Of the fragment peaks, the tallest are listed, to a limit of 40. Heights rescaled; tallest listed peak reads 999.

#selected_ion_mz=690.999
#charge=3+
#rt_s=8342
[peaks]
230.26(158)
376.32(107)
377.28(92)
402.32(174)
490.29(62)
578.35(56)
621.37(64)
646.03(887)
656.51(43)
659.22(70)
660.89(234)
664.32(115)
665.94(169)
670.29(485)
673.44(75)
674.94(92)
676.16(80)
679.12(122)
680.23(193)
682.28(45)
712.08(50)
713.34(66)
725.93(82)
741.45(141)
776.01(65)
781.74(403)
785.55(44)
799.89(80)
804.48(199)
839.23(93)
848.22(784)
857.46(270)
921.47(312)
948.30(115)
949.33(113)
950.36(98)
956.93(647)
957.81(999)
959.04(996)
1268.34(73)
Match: [+229.1629]-FSGGYPALMDC[+57.0215]MNK[+229.1629] plus a sodium ion in place of a proton (+21.982 Da), site not determined
Match confidence: 0.90
From protein: Protein NipSnap homolog 1 (NIPSNAP1, Q9BPW8) | Protein's organism: Homo sapiens | Precursor neutral mass: 2069.975 Da
Fragment matches:
y1 376.32
y2 490.29
b4 578.35
y3 621.37
b10++ 646.03
y9++ 665.94
a5 713.34
b11++ 725.93
b5 741.45
y11++ 776.01
y4 781.74
y12++ 804.48
y13++ 848.22

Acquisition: The sample derives from Homo sapiens. Experimental condition: run type: fraction series; material: hiPSC-derived pancreatic endocrine cells and adult pancreatic islets (mixed in TMT pool); extract: basic pH reversed-phase peptide fraction. Enzymatic digestion was performed using trypsin. Instrument: Orbitrap Fusion; fragmentation: CID. MS2 resolution: low (0.5 m/z tolerance).